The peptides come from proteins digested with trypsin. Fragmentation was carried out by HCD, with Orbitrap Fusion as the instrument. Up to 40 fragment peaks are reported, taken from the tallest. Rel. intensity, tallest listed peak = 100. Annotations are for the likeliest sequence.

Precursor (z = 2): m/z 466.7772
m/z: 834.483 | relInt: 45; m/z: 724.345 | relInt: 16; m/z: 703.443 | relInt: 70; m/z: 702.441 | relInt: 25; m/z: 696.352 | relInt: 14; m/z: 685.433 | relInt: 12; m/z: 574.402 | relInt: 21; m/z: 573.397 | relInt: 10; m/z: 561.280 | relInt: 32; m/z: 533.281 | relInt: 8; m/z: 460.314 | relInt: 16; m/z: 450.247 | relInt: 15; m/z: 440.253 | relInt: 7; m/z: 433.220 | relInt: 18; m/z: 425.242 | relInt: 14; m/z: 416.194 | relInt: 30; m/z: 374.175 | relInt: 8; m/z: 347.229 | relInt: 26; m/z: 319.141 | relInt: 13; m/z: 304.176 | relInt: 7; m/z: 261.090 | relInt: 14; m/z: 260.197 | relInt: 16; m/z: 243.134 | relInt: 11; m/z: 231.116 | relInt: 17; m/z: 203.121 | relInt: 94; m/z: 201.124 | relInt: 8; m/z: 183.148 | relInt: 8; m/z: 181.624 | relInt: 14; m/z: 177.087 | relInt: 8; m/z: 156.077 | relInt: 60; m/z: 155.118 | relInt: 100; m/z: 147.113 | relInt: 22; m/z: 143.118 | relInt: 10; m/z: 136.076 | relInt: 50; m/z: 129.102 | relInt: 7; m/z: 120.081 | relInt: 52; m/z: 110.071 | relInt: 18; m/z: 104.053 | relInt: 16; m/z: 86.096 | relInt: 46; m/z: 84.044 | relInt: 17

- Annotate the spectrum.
  - y1 +K, 147.113
- y2 +I, 260.197
- y3 +S, 347.229
- y4 +L, 460.314
- y5 +L, 573.397
- y6 +E, 702.441
- b2 +VM, 231.116
- y1-H2O, 129.102
- a2, 203.121
- internal MEL, 374.175
- immonium E-H2O, 84.044
- immonium L/I, 86.096
- immonium M, 104.053

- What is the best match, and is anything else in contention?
  VMELLSIK (prob. 99%)

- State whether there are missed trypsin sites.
  No missed sites.

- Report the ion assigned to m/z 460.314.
  m/z 460.314 is due to y4, that is, the last 4 residues (LSIK), charge 1+.

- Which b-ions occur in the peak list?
  b2.